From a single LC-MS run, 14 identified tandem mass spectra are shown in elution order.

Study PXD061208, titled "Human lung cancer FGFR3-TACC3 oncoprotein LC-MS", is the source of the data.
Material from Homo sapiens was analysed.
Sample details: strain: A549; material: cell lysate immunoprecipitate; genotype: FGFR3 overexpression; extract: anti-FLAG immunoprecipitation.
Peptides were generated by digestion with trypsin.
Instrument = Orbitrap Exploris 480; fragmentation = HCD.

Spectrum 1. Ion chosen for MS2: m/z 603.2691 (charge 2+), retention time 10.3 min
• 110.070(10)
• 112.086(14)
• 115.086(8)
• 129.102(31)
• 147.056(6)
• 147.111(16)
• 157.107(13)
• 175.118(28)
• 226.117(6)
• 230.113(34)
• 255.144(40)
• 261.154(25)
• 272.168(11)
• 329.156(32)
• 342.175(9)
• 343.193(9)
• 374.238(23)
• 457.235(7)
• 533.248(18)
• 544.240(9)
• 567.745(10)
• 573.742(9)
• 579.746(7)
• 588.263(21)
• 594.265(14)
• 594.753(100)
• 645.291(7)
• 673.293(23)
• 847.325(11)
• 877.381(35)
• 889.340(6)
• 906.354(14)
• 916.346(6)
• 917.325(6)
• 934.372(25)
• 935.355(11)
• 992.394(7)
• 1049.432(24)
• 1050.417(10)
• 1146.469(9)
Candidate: RGDSQEC[+71.0371]SPR (90%)
Precursor neutral mass: 1204.524 Da
Assigned peaks:
- 175.118: y1
- 272.168: y2
- 533.248: y4
- 877.381: y7
- 992.394: y8
- 1049.432: y9
- 329.156: b3
- 544.240: b5
- 673.293: b6
- 847.325: b7
- 934.372: b8
- 157.107: y1-H2O
- 255.144: y2-NH3
- 342.175: y3-NH3
- 916.346: b8-H2O
- 917.325: b8-NH3
- 645.291: a6
- 594.265: precursor-H2O^2
- 594.753: precursor-NH3^2
- 112.086: R-NH3 immonium

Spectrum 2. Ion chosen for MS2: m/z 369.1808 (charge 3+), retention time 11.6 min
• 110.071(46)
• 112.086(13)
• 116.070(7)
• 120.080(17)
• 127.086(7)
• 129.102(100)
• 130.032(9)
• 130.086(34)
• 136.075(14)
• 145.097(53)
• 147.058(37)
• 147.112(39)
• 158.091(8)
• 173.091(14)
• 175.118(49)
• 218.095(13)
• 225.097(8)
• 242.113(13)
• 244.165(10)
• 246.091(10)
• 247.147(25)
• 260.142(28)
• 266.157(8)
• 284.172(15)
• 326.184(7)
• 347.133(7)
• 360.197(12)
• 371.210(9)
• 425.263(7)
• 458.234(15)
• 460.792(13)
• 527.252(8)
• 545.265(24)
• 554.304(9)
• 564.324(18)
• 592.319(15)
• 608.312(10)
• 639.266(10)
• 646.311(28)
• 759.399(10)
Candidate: TAC[+71.0371]LTSSSHK (90%)
Precursor neutral mass: 1104.521 Da
Assigned peaks:
- 147.112: y1
- 284.172: y2
- 371.210: y3
- 458.234: y4
- 545.265: y5
- 646.311: y6
- 759.399: y7
- 173.091: b2
- 347.133: b3
- 129.102: y1-H2O
- 130.086: y1-NH3
- 527.252: y5-H2O
- 145.097: a2
- 110.071: H immonium

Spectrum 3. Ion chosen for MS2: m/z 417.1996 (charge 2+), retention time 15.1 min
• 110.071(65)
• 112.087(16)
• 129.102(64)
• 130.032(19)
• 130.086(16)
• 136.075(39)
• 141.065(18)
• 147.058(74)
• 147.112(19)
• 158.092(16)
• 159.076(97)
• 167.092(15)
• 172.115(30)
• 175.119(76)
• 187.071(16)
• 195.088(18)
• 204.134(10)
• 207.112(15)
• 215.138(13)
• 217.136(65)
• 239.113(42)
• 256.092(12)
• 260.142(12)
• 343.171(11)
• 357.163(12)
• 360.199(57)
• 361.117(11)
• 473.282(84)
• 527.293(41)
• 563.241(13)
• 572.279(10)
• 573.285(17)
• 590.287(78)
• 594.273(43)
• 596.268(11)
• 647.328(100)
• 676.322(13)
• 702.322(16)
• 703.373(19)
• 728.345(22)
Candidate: DAC[+71.0371]LNAR (90%)
Precursor neutral mass: 832.385 Da
Assigned peaks:
- 175.119: y1
- 360.199: y3
- 473.282: y4
- 647.328: y5
- 187.071: b2
- 361.117: b3
- 158.092: y1-NH3
- 343.171: y3-NH3
- 159.076: a2
- 112.087: R-NH3 immonium

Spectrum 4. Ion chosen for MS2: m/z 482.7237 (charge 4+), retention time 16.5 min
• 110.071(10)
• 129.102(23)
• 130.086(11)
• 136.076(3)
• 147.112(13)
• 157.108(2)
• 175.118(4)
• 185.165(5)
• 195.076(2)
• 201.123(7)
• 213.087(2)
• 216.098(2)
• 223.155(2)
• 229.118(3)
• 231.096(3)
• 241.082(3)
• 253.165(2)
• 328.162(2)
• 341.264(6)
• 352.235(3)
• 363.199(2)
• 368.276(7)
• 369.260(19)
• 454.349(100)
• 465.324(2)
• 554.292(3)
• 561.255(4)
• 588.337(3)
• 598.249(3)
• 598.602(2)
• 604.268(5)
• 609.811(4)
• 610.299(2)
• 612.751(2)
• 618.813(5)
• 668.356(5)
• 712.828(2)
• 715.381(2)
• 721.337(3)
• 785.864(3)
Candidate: VEEEEERC[+71.0371]QHLQAEK (90%)
Precursor neutral mass: 1926.866 Da
Assigned peaks:
- 147.112: y1
- 588.337: y5
- 363.199: y6^2
- 721.337: y11^2
- 785.864: y12^2
- 229.118: b2
- 129.102: y1-H2O
- 130.086: y1-NH3
- 712.828: y11-NH3^2
- 201.123: a2
- 110.071: H immonium

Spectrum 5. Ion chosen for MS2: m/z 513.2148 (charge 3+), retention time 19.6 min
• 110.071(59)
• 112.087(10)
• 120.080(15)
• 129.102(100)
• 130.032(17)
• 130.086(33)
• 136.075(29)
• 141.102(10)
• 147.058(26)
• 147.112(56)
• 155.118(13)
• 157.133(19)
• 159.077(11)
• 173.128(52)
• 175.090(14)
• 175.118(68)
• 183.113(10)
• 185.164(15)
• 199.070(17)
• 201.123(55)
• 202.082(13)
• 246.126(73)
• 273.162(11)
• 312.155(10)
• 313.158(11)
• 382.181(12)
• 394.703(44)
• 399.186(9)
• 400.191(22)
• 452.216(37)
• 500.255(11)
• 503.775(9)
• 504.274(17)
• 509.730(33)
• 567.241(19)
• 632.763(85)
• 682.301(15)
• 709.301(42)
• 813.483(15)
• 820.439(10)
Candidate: C[+71.0371]VMDDDNEVRDR (90%)
Precursor neutral mass: 1536.623 Da
Assigned peaks:
- 175.118: y1
- 273.162: y4^2
- 394.703: y6^2
- 452.216: y7^2
- 509.730: y8^2
- 567.241: y9^2
- 632.763: y10^2
- 682.301: y11^2
- 147.058: a1
- 246.126: a2
- 112.087: R-NH3 immonium

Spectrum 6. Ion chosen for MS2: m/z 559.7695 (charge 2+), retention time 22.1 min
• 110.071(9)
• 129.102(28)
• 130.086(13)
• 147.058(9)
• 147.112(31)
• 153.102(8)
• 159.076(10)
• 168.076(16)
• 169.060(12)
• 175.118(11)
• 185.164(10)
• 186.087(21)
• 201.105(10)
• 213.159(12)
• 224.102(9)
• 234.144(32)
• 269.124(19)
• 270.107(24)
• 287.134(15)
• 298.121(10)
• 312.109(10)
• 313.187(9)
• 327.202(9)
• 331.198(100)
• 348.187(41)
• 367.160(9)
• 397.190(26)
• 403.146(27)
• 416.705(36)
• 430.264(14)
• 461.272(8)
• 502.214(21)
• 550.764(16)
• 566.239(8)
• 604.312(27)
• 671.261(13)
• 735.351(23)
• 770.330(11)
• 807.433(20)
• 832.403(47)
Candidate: QGTPMC[+71.0371]VPSK (90%)
Precursor neutral mass: 1117.524 Da
Assigned peaks:
- 147.112: y1
- 234.144: y2
- 331.198: y3
- 430.264: y4
- 604.312: y5
- 735.351: y6
- 832.403: y7
- 416.705: y7^2
- 186.087: b2
- 287.134: b3
- 129.102: y1-H2O
- 130.086: y1-NH3
- 313.187: y3-H2O
- 168.076: b2-H2O
- 169.060: b2-NH3
- 269.124: b3-H2O
- 270.107: b3-NH3
- 367.160: b4-NH3
- 671.261: b6-H2O
- 770.330: b7-H2O
- 550.764: precursor-H2O^2
- 159.076: int. GT
- 403.146: int. PMC[+71.0371]
- 502.214: int. PMC[+71.0371]V

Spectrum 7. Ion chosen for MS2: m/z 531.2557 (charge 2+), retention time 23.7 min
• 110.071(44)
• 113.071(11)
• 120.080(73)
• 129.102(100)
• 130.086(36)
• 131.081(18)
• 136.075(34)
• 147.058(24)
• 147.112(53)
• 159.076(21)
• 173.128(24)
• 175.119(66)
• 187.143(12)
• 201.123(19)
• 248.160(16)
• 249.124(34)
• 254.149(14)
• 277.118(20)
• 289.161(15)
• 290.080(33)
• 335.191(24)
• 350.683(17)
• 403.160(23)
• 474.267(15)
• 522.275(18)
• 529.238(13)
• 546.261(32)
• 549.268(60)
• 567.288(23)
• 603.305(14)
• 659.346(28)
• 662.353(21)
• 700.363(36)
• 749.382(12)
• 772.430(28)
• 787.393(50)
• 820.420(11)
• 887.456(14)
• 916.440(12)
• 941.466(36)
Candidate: C[+71.0371]DLIQEGGR (90%)
Precursor neutral mass: 1060.497 Da
Assigned peaks:
- 175.119: y1
- 289.161: y3
- 546.261: y5
- 659.346: y6
- 772.430: y7
- 887.456: y8
- 290.080: b2
- 403.160: b3
- 529.238: y5-NH3
- 147.058: a1
Another precursor seems to contribute: FESPEVAER, 2+, precursor 532.25. Ions: b2 277.118, y4 474.267, y5 603.305, y6 700.363, y7 787.393, y8 916.440

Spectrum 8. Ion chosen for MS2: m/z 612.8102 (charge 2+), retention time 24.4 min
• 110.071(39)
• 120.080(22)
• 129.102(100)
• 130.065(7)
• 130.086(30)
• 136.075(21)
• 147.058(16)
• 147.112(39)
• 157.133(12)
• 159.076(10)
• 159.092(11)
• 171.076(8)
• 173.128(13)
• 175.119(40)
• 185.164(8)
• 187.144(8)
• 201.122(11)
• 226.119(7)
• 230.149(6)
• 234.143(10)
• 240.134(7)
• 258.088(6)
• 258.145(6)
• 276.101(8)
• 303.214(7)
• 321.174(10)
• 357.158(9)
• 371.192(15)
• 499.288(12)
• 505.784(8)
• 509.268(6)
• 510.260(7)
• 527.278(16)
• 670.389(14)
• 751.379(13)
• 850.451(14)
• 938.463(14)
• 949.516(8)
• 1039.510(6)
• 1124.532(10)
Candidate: C[+71.0371]TVVSETISSK (90%)
Precursor neutral mass: 1223.606 Da
Assigned peaks:
- 147.112: y1
- 234.143: y2
- 321.174: y3
- 751.379: y7
- 850.451: y8
- 949.516: y9
- 276.101: b2
- 129.102: y1-H2O
- 130.086: y1-NH3
- 258.088: b2-H2O
- 357.158: b3-H2O
- 147.058: a1

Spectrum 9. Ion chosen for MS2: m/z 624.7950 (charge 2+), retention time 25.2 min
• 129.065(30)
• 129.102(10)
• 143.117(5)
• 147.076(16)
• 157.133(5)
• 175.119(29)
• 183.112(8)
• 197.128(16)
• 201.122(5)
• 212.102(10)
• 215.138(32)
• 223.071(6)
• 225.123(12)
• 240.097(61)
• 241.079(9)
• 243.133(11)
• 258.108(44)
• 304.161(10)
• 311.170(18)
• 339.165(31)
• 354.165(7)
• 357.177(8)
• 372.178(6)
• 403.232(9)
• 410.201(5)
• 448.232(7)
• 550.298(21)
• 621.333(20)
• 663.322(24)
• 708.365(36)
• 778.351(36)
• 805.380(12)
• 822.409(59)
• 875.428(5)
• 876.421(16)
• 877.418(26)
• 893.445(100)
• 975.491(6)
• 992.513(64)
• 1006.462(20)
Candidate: ELEVDSQC[+71.0371]VR (90%)
Precursor neutral mass: 1247.575 Da
Assigned peaks:
- 175.119: y1
- 448.232: y3
- 663.322: y5
- 778.351: y6
- 877.418: y7
- 1006.462: y8
- 243.133: b2
- 372.178: b3
- 225.123: b2-H2O
- 354.165: b3-H2O
- 215.138: a2
Another precursor seems to contribute: EQVANSAFVER, 2+, precursor 625.31. Ions: b2 258.108, y2 304.161, b3 357.177, y3 403.232, y4 550.298, y5 621.333, y6 708.365, y7 822.409, y8 893.445, y9 992.513

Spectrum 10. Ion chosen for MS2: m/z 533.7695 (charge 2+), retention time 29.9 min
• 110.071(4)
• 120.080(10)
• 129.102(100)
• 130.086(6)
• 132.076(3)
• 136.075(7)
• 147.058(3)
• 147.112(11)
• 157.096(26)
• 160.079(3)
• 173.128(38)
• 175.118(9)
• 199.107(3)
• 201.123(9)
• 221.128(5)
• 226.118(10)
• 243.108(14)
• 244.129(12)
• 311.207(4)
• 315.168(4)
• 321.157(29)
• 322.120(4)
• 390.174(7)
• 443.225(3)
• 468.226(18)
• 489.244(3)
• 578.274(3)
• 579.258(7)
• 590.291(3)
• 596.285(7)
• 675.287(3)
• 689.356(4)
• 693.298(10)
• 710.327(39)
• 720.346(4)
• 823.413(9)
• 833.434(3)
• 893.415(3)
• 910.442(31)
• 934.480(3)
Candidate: GVSINQFC[+71.0371]K (90%)
Precursor neutral mass: 1065.524 Da
Assigned peaks:
- 147.112: y1
- 321.157: y2
- 468.226: y3
- 596.285: y4
- 710.327: y5
- 823.413: y6
- 910.442: y7
- 157.096: b2
- 244.129: b3
- 130.086: y1-NH3
- 578.274: y4-H2O
- 579.258: y4-NH3
- 693.298: y5-NH3
- 893.415: y7-NH3
- 226.118: b3-H2O
- 129.102: a2
- 173.128: int. SI-CO
- 201.123: int. SI
- 243.108: int. NQ
- 315.168: int. SIN
- 322.120: int. FC[+71.0371]
- 390.174: int. NQF
- 443.225: int. SINQ
- 120.080: F immonium

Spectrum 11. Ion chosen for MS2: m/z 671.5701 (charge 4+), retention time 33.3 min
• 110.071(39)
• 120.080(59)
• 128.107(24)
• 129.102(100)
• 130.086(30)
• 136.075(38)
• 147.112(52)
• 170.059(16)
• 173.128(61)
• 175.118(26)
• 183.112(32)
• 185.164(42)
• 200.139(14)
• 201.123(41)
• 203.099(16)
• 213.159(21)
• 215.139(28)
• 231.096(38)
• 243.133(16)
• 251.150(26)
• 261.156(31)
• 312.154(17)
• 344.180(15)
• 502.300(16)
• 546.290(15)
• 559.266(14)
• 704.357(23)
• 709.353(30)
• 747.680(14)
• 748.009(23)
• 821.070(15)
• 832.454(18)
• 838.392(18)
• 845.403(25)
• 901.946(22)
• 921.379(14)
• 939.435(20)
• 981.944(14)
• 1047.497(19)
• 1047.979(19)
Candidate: VTELFMDNKNELDQC[+71.0371]KSDLQNK (90%)
Precursor neutral mass: 2682.251 Da
Assigned peaks:
- 147.112: y1
- 261.156: y2
- 502.300: y4
- 704.357: y6
- 832.454: y7
- 1047.497: y17^2
- 747.680: y18^3
- 201.123: b2
- 129.102: y1-H2O
- 130.086: y1-NH3
- 559.266: y9-NH3^2
- 183.112: b2-H2O
- 312.154: b3-H2O
- 173.128: a2
- 215.139: int. EL-CO
- 231.096: int. TE
- 243.133: int. EL
- 344.180: int. TEL
- 120.080: F immonium
- 748.009: y18^3 13C

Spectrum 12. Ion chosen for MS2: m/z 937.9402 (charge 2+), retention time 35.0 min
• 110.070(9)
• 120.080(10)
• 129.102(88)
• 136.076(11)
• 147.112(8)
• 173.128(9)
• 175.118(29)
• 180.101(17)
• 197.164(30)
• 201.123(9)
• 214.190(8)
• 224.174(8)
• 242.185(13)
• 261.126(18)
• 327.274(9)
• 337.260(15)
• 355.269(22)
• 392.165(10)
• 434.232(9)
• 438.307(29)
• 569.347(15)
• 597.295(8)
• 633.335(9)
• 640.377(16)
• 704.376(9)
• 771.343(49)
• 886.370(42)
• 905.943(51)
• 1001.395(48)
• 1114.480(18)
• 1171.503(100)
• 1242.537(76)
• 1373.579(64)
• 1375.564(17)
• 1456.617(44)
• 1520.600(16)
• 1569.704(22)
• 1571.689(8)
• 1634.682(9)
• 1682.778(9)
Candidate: KLLM[+15.9949]MAGIDDC[+71.0371]YTSAR (85%)
Precursor neutral mass: 1873.866 Da
Assigned peaks:
- 175.118: y1
- 434.232: y4
- 597.295: y5
- 771.343: y6
- 886.370: y7
- 1001.395: y8
- 1114.480: y9
- 1171.503: y10
- 1242.537: y11
- 1373.579: y12
- 1520.600: y13
- 242.185: b2
- 355.269: b3
- 704.376: b6
- 1456.617: y13-CH4SO
- 1569.704: y14-CH4SO
- 1682.778: y15-CH4SO
- 224.174: b2-H2O
- 337.260: b3-H2O
- 438.307: b4-CH4SO
- 569.347: b5-CH4SO
- 214.190: a2
- 327.274: a3
- 905.943: precursor-CH4SO^2
- 261.126: int. LM[+15.9949]
- 392.165: int. LM[+15.9949]M
- 136.076: Y immonium

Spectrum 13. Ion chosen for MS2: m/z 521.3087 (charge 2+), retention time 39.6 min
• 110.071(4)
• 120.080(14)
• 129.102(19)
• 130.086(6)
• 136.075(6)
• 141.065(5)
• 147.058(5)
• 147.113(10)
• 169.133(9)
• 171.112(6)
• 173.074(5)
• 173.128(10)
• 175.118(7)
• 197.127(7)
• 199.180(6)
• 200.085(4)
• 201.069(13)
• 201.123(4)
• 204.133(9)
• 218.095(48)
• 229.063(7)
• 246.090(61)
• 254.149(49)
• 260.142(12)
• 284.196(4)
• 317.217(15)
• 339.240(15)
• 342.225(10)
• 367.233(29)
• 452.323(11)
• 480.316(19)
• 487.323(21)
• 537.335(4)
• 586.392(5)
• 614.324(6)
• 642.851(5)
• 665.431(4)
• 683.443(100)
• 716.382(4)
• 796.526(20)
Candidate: AC[+71.0371]IPVGLLGK (90%)
Precursor neutral mass: 1040.603 Da
Assigned peaks:
- 147.113: y1
- 204.133: y2
- 317.217: y3
- 487.323: y5
- 586.392: y6
- 683.443: y7
- 342.225: y7^2
- 796.526: y8
- 246.090: b2
- 129.102: y1-H2O
- 130.086: y1-NH3
- 218.095: a2
- 169.133: int. PV-CO
- 171.112: int. GL
- 197.127: int. PV
- 254.149: int. PVG
- 284.196: int. GLL
- 367.233: int. IPVG
- 480.316: int. PVGLL
- 537.335: int. PVGLLG

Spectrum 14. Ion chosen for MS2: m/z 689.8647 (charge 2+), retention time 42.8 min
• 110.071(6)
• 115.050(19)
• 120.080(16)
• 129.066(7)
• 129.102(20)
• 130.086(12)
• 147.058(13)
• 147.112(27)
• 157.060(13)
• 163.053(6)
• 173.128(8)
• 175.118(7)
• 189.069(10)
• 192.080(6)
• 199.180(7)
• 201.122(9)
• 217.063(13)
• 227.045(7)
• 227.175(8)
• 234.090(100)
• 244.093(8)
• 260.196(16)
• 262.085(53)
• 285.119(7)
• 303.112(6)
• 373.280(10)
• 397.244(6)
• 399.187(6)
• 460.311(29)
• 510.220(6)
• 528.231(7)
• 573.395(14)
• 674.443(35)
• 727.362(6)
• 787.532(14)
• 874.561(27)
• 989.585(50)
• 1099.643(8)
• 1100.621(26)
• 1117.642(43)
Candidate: SC[+71.0371]QDSLTLSLLK (90%)
Precursor neutral mass: 1377.715 Da
Assigned peaks:
- 147.112: y1
- 260.196: y2
- 373.280: y3
- 460.311: y4
- 573.395: y5
- 674.443: y6
- 787.532: y7
- 874.561: y8
- 989.585: y9
- 1117.642: y10
- 262.085: b2
- 129.102: y1-H2O
- 130.086: y1-NH3
- 1099.643: y10-H2O
- 1100.621: y10-NH3
- 234.090: a2
- 173.128: int. SL-CO
- 199.180: int. LL-CO
- 201.122: int. SL
- 227.175: int. LL
- 244.093: int. QD
- 303.112: int. C[+71.0371]Q